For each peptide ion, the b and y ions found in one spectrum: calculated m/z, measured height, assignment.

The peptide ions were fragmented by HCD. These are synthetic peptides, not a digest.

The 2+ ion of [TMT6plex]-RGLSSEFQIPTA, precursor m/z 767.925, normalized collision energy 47
191.103	57	y2
288.155	56	y3
386.271	23	b1
401.239	4	y4
430.245	100	b6(2+)
443.293	4	b2
503.780	25	b7(2+)
556.377	3	b3
567.809	22	b8(2+)
643.409	4	b4
730.441	9	b5
859.484	75	b6
1006.552	31	b7
1134.610	16	b8

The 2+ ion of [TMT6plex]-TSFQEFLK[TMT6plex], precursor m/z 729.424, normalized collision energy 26
331.218	71	b1
376.276	100	y1
418.250	35	b2
489.360	46	y2
565.318	45	b3
636.428	76	y3
693.377	52	b4
765.471	44	y4
822.419	84	b5
893.529	45	y5
969.488	58	b6
1040.598	33	y6
1082.572	71	b7
1127.630	81	y7

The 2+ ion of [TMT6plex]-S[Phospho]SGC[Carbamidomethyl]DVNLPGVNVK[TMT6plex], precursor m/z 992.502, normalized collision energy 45
376.276	100	y1
397.169	13	b1
475.344	34	y2
484.201	1	b2
541.222	4	b3
589.387	33	y3
688.456	7	y4
745.477	6	y5
816.280	10	b5
842.530	39	y6
955.614	3	y7
1029.391	3	b7
1069.657	2	y8

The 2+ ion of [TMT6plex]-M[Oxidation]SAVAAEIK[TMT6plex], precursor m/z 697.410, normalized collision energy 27
376.276	100	y1
377.206	46	b1
464.238	16	b2
489.360	80	y2
535.275	35	b3
618.402	32	y3
634.343	50	b4
689.440	54	y4
705.380	39	b5
760.477	78	y5
776.417	16	b6
859.545	38	y6
905.460	38	b7
930.582	22	y7
1017.614	35	y8
1018.544	34	b8

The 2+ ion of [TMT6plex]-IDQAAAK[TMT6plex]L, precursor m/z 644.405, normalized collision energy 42
132.102	1	y1
343.254	29	b1
458.281	100	b2
489.360	25	y2
560.397	23	y3
578.858	6	b7(2+)
586.340	34	b3
631.434	21	y4
657.377	32	b4
702.471	16	y5
728.414	31	b5
799.451	18	b6
830.530	17	y6
945.557	15	y7